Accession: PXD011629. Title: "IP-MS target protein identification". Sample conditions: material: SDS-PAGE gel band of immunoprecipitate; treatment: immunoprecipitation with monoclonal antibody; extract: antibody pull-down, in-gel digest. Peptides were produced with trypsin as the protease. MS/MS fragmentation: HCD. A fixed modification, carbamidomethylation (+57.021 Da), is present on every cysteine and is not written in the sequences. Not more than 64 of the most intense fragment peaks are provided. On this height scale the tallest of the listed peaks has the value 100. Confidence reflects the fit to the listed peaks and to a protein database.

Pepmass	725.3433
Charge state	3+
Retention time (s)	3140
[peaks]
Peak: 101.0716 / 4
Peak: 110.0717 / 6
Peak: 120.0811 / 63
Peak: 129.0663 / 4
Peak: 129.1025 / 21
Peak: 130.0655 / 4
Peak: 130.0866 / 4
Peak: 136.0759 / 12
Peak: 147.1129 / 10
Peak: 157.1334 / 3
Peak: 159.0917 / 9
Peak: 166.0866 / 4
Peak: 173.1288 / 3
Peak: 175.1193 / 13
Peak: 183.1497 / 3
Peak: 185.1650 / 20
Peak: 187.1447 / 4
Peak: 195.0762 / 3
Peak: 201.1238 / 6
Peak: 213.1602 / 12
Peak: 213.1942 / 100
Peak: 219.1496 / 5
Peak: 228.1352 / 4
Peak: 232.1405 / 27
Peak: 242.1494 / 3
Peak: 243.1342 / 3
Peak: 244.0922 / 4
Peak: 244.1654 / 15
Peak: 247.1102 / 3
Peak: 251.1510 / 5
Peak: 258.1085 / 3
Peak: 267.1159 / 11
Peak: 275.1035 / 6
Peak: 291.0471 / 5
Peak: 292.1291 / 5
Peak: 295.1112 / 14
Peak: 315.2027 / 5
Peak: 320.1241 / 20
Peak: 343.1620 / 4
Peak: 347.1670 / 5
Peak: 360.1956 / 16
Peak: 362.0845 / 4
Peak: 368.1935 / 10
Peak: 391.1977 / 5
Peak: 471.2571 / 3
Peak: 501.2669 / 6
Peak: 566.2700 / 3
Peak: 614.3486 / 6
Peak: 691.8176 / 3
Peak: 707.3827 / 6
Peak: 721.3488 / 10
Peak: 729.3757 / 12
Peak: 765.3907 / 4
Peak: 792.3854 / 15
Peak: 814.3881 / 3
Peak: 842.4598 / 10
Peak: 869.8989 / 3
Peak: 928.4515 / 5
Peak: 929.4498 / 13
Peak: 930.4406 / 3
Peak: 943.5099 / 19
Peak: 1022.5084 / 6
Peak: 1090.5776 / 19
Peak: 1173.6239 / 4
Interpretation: DGFVQDIQNDIHASSSLN(deam)GR
Estimated probability: 90%
Competing matches: none
Calculated mass: 2173.0036 Da
Error: +2.1 ppm
Cleavages seen: 8 of 19
From protein: Acyl-CoA-binding domain-containing protein 5 (ACBD5, Q5T8D3)
Protein positions: 242-261
Taxon: Homo sapiens
Neutral mass: 2173.008 Da
What each peak is: 120.0811 [imm(F)]; 232.1405 [y2]; 320.1241 [b3]; 792.3854 [y8]; 175.1193 [y1]; 929.4498 [y9]; 721.3488 [y7]; 110.0717 [imm(H)]; 347.1670 [y3]; 292.1291 [a3]; 101.0716 [imm(Q)]; 343.1620 [int. VQD]; 814.3881 [y15(2+)]; 691.8176 [b12(2+)]; 869.8989 [y16-NH3(2+)]